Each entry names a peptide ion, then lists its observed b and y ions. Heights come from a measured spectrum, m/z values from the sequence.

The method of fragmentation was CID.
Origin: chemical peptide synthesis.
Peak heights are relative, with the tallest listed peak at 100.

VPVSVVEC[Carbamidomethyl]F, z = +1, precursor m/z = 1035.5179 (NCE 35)
296.197; 2 <b3> | 326.117; 10 <y2> | 383.229; 16 <b4> | 455.159; 7 <y3> | 482.297; 61 <b5>
554.228; 9 <y4> | 581.366; 74 <b6> | 653.296; 14 <y5> | 710.408; 74 <b7> | 740.328; 27 <y6>
839.397; 3 <y7> | 870.439; 100 <b8> | 936.450; 20 <y8>

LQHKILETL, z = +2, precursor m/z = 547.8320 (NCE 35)
233.150; 17 <y2> | 242.150; 21 <b2> | 254.156; 1 <b4++> | 310.698; 1 <b5++> | 358.731; 1 <y6++>
362.192; 6 <y3> | 367.240; 2 <b6++> | 379.209; 13 <b3> | 427.261; 58 <y7++> | 431.761; 13 <b7++>
475.276; 3 <y4> | 482.285; 100 <b8++> | 491.290; 14 <y8++> | 507.304; 7 <b4> | 588.360; 3 <y5>
620.388; 13 <b5> | 716.455; 20 <y6> | 733.472; 23 <b6> | 853.514; 87 <y7> | 862.515; 29 <b7>
963.562; 2 <b8> | 981.573; 1 <y8>

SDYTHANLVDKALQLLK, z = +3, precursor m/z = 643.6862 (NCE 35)
187.144; 1 <y3++> | 203.066; 2 <b2> | 251.173; 1 <y4++> | 260.197; 8 <y2> | 302.622; 1 <b5++>
307.715; 1 <y5++> | 338.140; 2 <b6++> | 343.234; 2 <y6++> | 366.130; 6 <b3> | 373.281; 11 <y3>
395.162; 1 <b7++> | 407.281; 28 <y7++> | 451.704; 6 <b8++> | 464.795; 11 <y8++> | 467.177; 8 <b4>
501.238; 10 <b9++> | 501.340; 10 <y4> | 514.329; 9 <y9++> | 558.751; 7 <b10++> | 570.871; 31 <y10++>
604.236; 10 <b5> | 614.424; 32 <y5> | 627.893; 24 <y11++> | 658.318; 6 <b12++> | 663.411; 41 <y12++>
675.273; 7 <b6> | 685.461; 44 <y6> | 714.859; 5 <b13++> | 731.941; 100 <y13++> | 778.889; 20 <b14++>
782.464; 84 <y14++> | 789.316; 10 <b7> | 813.556; 16 <y7> | 835.431; 43 <b15++> | 863.996; 66 <y15++>
891.973; 19 <b16++> | 902.400; 27 <b8> | 921.510; 6 <y16++> | 928.583; 36 <y8> | 1001.469; 25 <b9>
1027.651; 6 <y9> | 1116.496; 21 <b10> | 1140.735; 3 <y10> | 1244.591; 1 <b11> | 1254.778; 2 <y11>
1315.628; 1 <b12> | 1325.815; 1 <y12> | 1428.712; 1 <b13> | 1556.770; 1 <b14>

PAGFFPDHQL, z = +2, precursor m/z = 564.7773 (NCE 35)
169.097; 7 <b2> | 226.119; 15 <b3> | 260.160; 5 <y2> | 305.153; 1 <y5++> | 373.187; 28 <b4>
378.687; 4 <y6++> | 397.219; 13 <y3> | 435.201; 7 <b8++> | 452.222; 1 <y7++> | 480.732; 1 <y8++>
499.230; 82 <b9++> | 512.246; 5 <y4> | 516.251; 1 <y9++> | 520.255; 58 <b5> | 609.299; 100 <y5>
617.308; 3 <b6> | 732.335; 8 <b7> | 756.367; 63 <y6> | 869.394; 25 <b8> | 903.436; 8 <y7>
960.457; 47 <y8> | 997.453; 1 <b9> | 1031.495; 13 <y9>

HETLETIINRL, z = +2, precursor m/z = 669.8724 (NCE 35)
267.109; 49 <b2> | 288.203; 3 <y2> | 356.169; 1 <b6++> | 365.235; 1 <y6++> | 368.156; 9 <b3>
402.246; 13 <y3> | 412.711; 1 <b7++> | 469.253; 1 <b8++> | 481.241; 7 <b4> | 486.298; 1 <y8++>
515.330; 26 <y4> | 526.275; 1 <b9++> | 601.343; 1 <y10++> | 604.325; 36 <b10++> | 610.283; 21 <b5>
628.414; 15 <y5> | 711.331; 5 <b6> | 729.462; 33 <y6> | 824.415; 10 <b7> | 858.504; 29 <y7>
937.499; 8 <b8> | 971.588; 26 <y8> | 1051.542; 2 <b9> | 1072.636; 100 <y9> | 1201.679; 24 <y10>
1207.643; 1 <b10>

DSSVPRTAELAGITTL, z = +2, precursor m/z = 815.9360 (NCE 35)
233.150; 2 <y2> | 290.098; 1 <b3> | 334.197; 13 <y3> | 389.167; 1 <b4> | 447.281; 1 <y4>
472.228; 1 <b9++> | 486.219; 9 <b5> | 504.303; 10 <y5> | 564.288; 8 <b11++> | 573.330; 3 <y11++>
575.340; 9 <y6> | 592.799; 10 <b12++> | 621.856; 9 <y12++> | 642.321; 3 <b6> | 649.341; 26 <b13++>
671.390; 5 <y13++> | 688.424; 7 <y7> | 699.865; 43 <b14++> | 714.906; 4 <y14++> | 743.368; 4 <b7>
750.389; 100 <b15++> | 758.422; 37 <y15++> | 888.504; 1 <y9> | 943.448; 9 <b9> | 989.551; 1 <y10>
1056.532; 19 <b10> | 1127.569; 48 <b11> | 1145.652; 2 <y11> | 1184.591; 7 <b12> | 1242.705; 16 <y12>
1297.675; 45 <b13> | 1398.722; 8 <b14> | 1499.770; 1 <b15>

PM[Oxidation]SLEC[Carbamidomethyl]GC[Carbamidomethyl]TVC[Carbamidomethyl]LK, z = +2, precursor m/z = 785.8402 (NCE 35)
245.095; 13 <b2> | 260.197; 4 <y2> | 332.127; 13 <b3> | 419.202; 1 <y7++> | 420.228; 39 <y3>
445.212; 11 <b4> | 499.217; 2 <y8++> | 519.296; 9 <y4> | 563.738; 3 <y9++> | 574.254; 25 <b5>
620.280; 24 <y10++> | 620.344; 24 <y5> | 663.796; 2 <y11++> | 734.285; 15 <b6> | 737.314; 7 <y12++>
780.374; 1 <y6> | 837.396; 41 <y7> | 951.337; 5 <b8> | 997.426; 100 <y8> | 1052.385; 8 <b9>
1126.469; 81 <y9> | 1151.453; 14 <b10> | 1239.553; 20 <y10> | 1311.484; 5 <b11> | 1326.585; 89 <y11>
1424.568; 12 <b12> | 1473.620; 2 <y12>

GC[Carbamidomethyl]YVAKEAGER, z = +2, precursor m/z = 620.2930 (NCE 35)
175.119; 1 <y1> | 218.059; 12 <b2> | 281.135; 1 <y5++> | 304.162; 1 <y2> | 340.165; 1 <b6++>
345.182; 1 <y6++> | 361.183; 11 <y3> | 381.123; 34 <b3> | 404.687; 1 <b7++> | 432.220; 35 <y4>
440.205; 1 <b8++> | 480.191; 9 <b4> | 511.767; 42 <y9++> | 533.237; 1 <b10++> | 551.228; 9 <b5>
561.263; 49 <y5> | 591.782; 5 <y10++> | 679.323; 2 <b6> | 689.358; 52 <y6> | 760.395; 100 <y7>
808.366; 15 <b7> | 859.463; 42 <y8> | 879.403; 5 <b8> | 936.424; 1 <b9> | 1022.527; 21 <y9>
1065.467; 6 <b10>

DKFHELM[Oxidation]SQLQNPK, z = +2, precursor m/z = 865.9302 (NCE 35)
244.129; 4 <b2> | 244.166; 4 <y2> | 358.208; 17 <y3> | 391.198; 4 <b3> | 459.213; 2 <b7++>
481.242; 1 <y8++> | 486.267; 18 <y4> | 528.257; 20 <b4> | 566.758; 3 <b9++> | 599.351; 17 <y5>
602.306; 1 <y10++> | 623.300; 2 <b10++> | 657.299; 26 <b5> | 670.835; 52 <y11++> | 727.410; 10 <y6>
744.351; 69 <b12++> | 744.369; 69 <y12++> | 770.383; 27 <b6> | 792.877; 14 <b13++> | 808.417; 100 <y13++>
814.442; 35 <y7> | 917.419; 13 <b7> | 961.477; 20 <y8> | 1004.451; 3 <b8> | 1074.561; 35 <y9>
1132.509; 9 <b9> | 1203.604; 29 <y10> | 1245.593; 12 <b10> | 1340.663; 13 <y11> | 1373.652; 19 <b11>
1487.695; 26 <b12> | 1487.731; 26 <y12> | 1584.748; 1 <b13>

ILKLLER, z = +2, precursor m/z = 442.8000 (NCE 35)
175.119; 7 <y1> | 227.175; 14 <b2> | 265.668; 1 <y4++> | 304.162; 7 <y2> | 329.716; 92 <y5++>
355.270; 6 <b3> | 386.258; 39 <y6++> | 417.246; 38 <y3> | 468.354; 15 <b4> | 530.330; 79 <y4>
581.438; 3 <b5> | 658.425; 100 <y5> | 710.481; 5 <b6> | 771.509; 10 <y6>

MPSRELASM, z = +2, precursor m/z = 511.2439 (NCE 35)
150.058; 13 <y1> | 229.101; 5 <b2> | 236.620; 1 <b4++> | 237.090; 54 <y2> | 301.142; 1 <b5++>
308.127; 11 <y3> | 316.133; 2 <b3> | 353.681; 1 <y6++> | 357.684; 3 <b6++> | 393.202; 10 <b7++>
397.197; 1 <y7++> | 421.212; 4 <y4> | 436.718; 49 <b8++> | 445.724; 94 <y8++> | 472.234; 5 <b4>
550.254; 2 <y5> | 601.276; 7 <b5> | 706.355; 3 <y6> | 714.360; 44 <b6> | 785.397; 100 <b7>
793.387; 21 <y7> | 872.429; 43 <b8> | 890.440; 55 <y8>

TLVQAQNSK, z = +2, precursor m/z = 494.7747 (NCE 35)
147.113; 5 <y1> | 215.139; 37 <b2> | 234.145; 4 <y2> | 274.145; 1 <y5++> | 314.207; 19 <b3>
338.175; 3 <y6++> | 348.188; 9 <y3> | 387.709; 61 <y7++> | 442.266; 10 <b4> | 444.251; 7 <y8++>
476.246; 60 <y4> | 513.303; 7 <b5> | 547.283; 27 <y5> | 641.362; 8 <b6> | 675.342; 62 <y6>
755.405; 4 <b7> | 774.410; 100 <y7> | 842.437; 7 <b8> | 887.495; 1 <y8>

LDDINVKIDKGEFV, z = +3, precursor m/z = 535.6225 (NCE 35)
229.118; 11 <b2> | 265.155; 1 <y2> | 290.160; 1 <y5++> | 344.145; 4 <b3> | 347.674; 1 <y6++>
394.197; 1 <y3> | 399.721; 1 <b7++> | 404.216; 1 <y7++> | 451.219; 1 <y4> | 456.263; 1 <b8++>
457.229; 1 <b4> | 468.263; 3 <y8++> | 513.777; 2 <b9++> | 517.798; 4 <y9++> | 571.272; 1 <b5>
574.819; 9 <y10++> | 579.314; 1 <y5> | 631.361; 12 <y11++> | 670.341; 2 <b6> | 670.856; 2 <b12++>
688.875; 100 <y12++> | 694.341; 3 <y6> | 744.391; 8 <b13++> | 746.388; 81 <y13++> | 798.436; 1 <b7>
807.425; 4 <y7> | 911.520; 1 <b8> | 935.520; 2 <y8> | 1026.547; 1 <b9> | 1034.588; 1 <y9>
1148.631; 1 <y10> | 1261.715; 1 <y11>